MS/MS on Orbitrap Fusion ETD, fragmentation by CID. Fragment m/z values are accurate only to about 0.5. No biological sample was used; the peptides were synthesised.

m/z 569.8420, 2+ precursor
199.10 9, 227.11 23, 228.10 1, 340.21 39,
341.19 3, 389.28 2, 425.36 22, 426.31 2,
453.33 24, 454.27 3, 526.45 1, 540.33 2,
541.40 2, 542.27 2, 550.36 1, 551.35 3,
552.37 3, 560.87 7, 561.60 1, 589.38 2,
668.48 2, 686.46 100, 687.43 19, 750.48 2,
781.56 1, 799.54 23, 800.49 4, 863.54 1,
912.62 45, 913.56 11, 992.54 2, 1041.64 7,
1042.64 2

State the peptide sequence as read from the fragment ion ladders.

Precursor m/z = 569.8420, charge = 2+, neutral mass = 1137.669 Da.

y ions in order from the C-terminus, measured from water plus a proton (19.018):
y ion 389.28: +370.26 = an unresolved gap
y ion 686.46: +297.18 = a mass that would fit C(+57.02) + H
y ion 799.54: +113.08 = L/I
y ion 912.62: +113.08 = L/I
y ion 1041.64: +129.02 = E
Delta mass, final y ion to intact peptide (MH+): 97.04 = P

The b series goes from the N-terminus, and its starting value is a proton (1.007):
b2 227.11: +226.10 = a mass that would fit E + P, or L/I + L/I
b3 340.21: +113.10 = L/I
b4 453.33: +113.12 = L/I
b5 550.36: +97.03 = P
b7 750.48: +200.12 = a mass that would fit A + E, or L/I + S, or T + V
b8 863.54: +113.06 = L/I
MH+ - H2O - last b ion: 257.13 = a mass that would fit A + W, or C(+57.02) + P, or E + K/Q, or R + T

Reading, N- to C-terminus: PELLP[200.12]L[257.13] (unresolved stretches are given as masses). I and L are not distinguished.

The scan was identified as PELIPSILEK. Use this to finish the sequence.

200.12 Da is SI, whose residues add up to 200.116.
257.13 Da is EK, whose residues add up to 257.138.
Whole peptide: calculated 1137.665 Da, measured 1137.669.

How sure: 99%
Ion assignments:
686.46	y6+
912.62	y8+
340.21	b3+
453.33	b4+
227.11	b2+
799.54	y7+
425.36	a4+
687.43	y6+ iso1
913.56	y8+ iso1
199.10	a2+
560.87	prec-H2O++
1041.64	y9+
800.49	y7+ iso1
454.27	b4+ iso1
668.48	y6-H2O+
389.28	y3+
750.48	b7+
1042.64	y9+ iso1
550.36	b5+
863.54	b8+
781.56	y7-H2O+